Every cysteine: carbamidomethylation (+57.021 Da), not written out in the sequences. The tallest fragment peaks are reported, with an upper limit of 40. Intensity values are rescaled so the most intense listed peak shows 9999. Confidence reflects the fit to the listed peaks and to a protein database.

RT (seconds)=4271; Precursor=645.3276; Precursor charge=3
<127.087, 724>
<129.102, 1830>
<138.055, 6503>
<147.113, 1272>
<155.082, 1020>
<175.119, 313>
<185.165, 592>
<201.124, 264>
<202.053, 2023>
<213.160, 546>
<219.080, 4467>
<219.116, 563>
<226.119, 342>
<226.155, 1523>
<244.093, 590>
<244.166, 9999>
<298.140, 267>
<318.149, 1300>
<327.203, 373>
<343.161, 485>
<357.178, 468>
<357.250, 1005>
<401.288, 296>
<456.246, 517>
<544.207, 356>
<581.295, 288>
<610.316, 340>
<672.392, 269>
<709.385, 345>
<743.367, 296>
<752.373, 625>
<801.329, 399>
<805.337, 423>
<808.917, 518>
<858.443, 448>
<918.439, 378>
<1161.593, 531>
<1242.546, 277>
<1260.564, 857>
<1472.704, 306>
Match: AM[Oxidation]VLNEVDKDMESVIPK
Confidence in the match: confident, 99%
Chemical formula: C82H140N20O29S2
Calculated monoisotopic mass: 1932.9537 Da
Precursor error: +3.8 ppm
Cleavages seen: 8 of 16
Protein match: Oxysterol-binding protein-related protein 1 (OSBPL1A, Q9BXW6)
Protein positions: 853-869
Protein's organism: Homo sapiens
Precursor neutral mass: 1932.961 Da
Peak identities: 147.113 is y1 | 244.166 is y2 | 357.250 is y3 | 672.392 is y6 | 1161.593 is y10 | 581.295 is y10++ | 752.373 is y13++ | 808.917 is y14++ | 858.443 is y15++ | 219.080 is b2 | 318.149 is b3 | 129.102 is y1-H2O | 226.155 is y2-H2O | 743.367 is y13-H2O++ | 155.082 is b2-CH4SO | 610.316 is b6-CH4SO | 709.385 is b7-CH4SO | 185.165 is internal-VL-CO | 213.160 is internal-VL | 244.093 is internal-NE | 327.203 is internal-VLN | 343.161 is internal-NEV | 357.178 is internal-LNE | 456.246 is internal-VLNE

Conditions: The sample originates from Homo sapiens. Which fragmentation method? HCD.